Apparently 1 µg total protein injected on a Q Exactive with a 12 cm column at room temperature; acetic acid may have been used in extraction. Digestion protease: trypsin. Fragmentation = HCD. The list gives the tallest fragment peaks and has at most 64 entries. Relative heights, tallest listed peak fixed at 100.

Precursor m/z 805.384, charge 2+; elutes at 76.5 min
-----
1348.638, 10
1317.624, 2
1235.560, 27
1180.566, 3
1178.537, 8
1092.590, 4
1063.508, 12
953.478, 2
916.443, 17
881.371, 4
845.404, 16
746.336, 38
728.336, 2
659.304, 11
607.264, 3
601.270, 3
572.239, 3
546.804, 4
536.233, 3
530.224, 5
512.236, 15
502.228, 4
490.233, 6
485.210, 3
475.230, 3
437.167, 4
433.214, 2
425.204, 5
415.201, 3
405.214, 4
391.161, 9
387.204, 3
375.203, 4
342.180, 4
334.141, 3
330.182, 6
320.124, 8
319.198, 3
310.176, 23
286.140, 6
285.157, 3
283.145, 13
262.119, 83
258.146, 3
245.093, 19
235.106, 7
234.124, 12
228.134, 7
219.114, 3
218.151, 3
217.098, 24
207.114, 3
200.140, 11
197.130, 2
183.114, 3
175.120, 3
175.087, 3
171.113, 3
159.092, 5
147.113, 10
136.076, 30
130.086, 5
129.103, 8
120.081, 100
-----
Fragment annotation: y1 (147.11); y2 (310.18); y3 (425.20); y4 (512.24); y5 (659.30); y6 (746.34); y7 (845.40); y8 (916.44); y9 (1063.51); y10 (1178.54); y11 (1235.56); y12 (1348.64); b2 (262.12); b3 (375.20); y1-H2O (129.10); y1-NH3 (130.09); b2-NH3 (245.09); b4-NH3 (415.20); b5-NH3 (530.22); a2 (234.12); IG internal (171.11); NI-CO internal (200.14); SF-CO internal (207.11); SF-H2O internal (217.10); FA internal (219.11); NI internal (228.13); SF internal (235.11); AVS internal (258.15); NIG internal (285.16); IGD internal (286.14); GDF internal (320.12); DFA internal (334.14); GDFA internal (391.16); FAVS internal (405.21); SFSD internal (437.17); immonium F (120.08); immonium Y (136.08)
Ranked matches:
#1 FNIGDFAVSFSDYK 99%
PTMs: none
Chemical formula: C76H104N16O23
Monoisotopic mass: 1608.7460 Da
Intensity explained: 85%
Backbone bonds with an ion: 12 of 13
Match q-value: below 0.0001